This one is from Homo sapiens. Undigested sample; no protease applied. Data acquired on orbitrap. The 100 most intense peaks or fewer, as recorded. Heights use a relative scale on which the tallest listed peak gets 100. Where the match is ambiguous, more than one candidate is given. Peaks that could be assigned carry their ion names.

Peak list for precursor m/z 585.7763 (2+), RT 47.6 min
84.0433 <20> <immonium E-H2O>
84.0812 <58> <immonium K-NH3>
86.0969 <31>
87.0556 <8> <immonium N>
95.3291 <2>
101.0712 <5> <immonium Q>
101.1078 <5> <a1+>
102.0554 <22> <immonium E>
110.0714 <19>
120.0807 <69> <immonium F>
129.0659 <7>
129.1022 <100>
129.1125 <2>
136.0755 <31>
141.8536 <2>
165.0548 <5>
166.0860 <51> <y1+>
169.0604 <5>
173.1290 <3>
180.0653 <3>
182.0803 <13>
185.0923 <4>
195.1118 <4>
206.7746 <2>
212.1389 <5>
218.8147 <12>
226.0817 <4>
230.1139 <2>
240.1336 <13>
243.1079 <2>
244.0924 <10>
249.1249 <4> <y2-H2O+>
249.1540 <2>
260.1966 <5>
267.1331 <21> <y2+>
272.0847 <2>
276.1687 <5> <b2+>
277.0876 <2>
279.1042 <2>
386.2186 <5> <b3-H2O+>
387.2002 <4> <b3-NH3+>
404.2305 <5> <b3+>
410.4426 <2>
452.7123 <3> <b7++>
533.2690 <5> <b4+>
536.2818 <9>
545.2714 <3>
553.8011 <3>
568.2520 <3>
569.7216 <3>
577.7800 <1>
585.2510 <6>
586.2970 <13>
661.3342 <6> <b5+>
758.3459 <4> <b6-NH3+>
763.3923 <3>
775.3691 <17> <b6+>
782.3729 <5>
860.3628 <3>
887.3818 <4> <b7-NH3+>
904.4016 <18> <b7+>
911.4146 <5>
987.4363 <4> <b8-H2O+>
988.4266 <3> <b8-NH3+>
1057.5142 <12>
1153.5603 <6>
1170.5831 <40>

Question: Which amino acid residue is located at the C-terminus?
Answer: Phenylalanine, symbol F.

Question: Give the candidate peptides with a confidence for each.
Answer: KFQEQNETF
P(correct): 99%